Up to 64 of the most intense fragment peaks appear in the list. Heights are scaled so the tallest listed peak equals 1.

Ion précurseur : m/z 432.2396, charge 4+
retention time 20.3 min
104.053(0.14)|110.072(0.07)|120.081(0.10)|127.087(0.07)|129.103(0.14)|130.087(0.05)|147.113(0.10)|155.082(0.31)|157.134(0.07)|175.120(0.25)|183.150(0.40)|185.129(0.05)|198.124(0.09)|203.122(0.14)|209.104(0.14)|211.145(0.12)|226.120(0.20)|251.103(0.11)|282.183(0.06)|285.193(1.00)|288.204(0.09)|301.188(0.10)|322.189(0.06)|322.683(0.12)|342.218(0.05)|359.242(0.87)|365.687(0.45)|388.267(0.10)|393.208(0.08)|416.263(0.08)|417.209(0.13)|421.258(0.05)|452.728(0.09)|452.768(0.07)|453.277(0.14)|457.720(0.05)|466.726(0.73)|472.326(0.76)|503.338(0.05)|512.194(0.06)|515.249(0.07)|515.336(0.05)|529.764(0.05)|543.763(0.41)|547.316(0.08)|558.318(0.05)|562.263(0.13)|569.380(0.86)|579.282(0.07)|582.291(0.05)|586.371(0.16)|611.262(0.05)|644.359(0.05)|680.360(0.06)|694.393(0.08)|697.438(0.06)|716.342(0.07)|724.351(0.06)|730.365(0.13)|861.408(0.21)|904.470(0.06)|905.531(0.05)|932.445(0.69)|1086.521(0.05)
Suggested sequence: AHLVHGDMAPGAPIALR (prob. 99%)
Molecular formula: C76H124N24O20S
Monoisotopic mass: 1724.9144 Da
Precursor error: +8.6 ppm
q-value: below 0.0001
Source protein: Aconitate hydratase A (DVU_1064, Q72D65)
Location: 12-28
Protein's organism: Nitratidesulfovibrio vulgaris
Annotated peaks: y1 (175.120), y2 (288.204), y3 (359.242), y4 (472.326), y5 (569.380), y5++ (285.193), y7 (697.438), b2 (209.104), b3 (322.189), b4 (421.258), b5 (558.318), b7 (730.365), b7++ (365.687), b8 (861.408), b9 (932.445), b9++ (466.726), b10++ (515.249), b11 (1086.521), b11++ (543.763), b12++ (579.282), y3-NH3 (342.218), b9-H2O++ (457.720), int(PG-CO) (127.087), int(PG) (155.082), int(IA-CO) (157.134), int(PI-CO) (183.150), int(IA) (185.129), int(PI) (211.145), int(APG) (226.120), int(API) (282.183), M immonium (104.053), H immonium (110.072)

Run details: Organisms in this study: Nitratidesulfovibrio vulgaris str. Hildenborough and Methanococcus maripaludis S2. Sample conditions: material: whole cells; medium: CCMA medium, anaerobic, 37 °C; time: stationary phase. The digest was prepared with trypsin. MS instrument: Orbitrap Exploris 480 | fragmentation: HCD.